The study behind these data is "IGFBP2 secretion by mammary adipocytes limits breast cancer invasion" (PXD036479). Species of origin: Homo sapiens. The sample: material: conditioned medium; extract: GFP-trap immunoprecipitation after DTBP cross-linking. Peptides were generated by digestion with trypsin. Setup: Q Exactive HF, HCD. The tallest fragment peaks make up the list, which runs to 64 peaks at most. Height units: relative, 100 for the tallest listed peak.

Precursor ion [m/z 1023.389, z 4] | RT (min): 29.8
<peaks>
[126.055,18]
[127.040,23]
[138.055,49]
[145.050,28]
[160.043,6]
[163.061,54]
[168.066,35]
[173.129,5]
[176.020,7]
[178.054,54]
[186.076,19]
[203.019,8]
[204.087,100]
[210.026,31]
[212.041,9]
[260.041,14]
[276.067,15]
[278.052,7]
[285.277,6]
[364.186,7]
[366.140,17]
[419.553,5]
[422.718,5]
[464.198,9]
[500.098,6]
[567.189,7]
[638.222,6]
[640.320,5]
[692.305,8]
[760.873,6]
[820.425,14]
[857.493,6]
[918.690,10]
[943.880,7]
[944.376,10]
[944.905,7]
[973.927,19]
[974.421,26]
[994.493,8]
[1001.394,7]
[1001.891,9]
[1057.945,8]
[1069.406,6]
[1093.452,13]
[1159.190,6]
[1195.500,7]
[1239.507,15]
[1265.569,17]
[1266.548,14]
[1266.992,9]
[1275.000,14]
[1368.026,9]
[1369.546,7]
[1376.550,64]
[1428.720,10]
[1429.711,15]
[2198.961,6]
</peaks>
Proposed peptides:
1. C[+57.0215]DSGFALDSEERN[+1540.5285]C[+57.0215]TDIDEC[+57.0215]R isolated at M+1 (90%)
Molecular formula: C156H249N33O88S3 | Matched intensity: 38% | Bonds covered: 5 of 20 | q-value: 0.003 | Source protein: Fibrillin-1 (FBN1, P35555) | Location: 1055-1075 | Taxon: Homo sapiens | Measured neutral mass: 4089.527 Da (M+1 peak)
Explained peaks:
ion	m/z
ox HexNAc	204.087
Y1^2	1376.550
ox HexNAc fragment	138.055
ox HexNAc-2H2O	168.066
ox HexNAc-H2O	186.076
ox HexHexNAc	366.140
b2	276.067
Y0^2	1275.000
y3	464.198
y5	692.305
b5	567.189
b6	638.222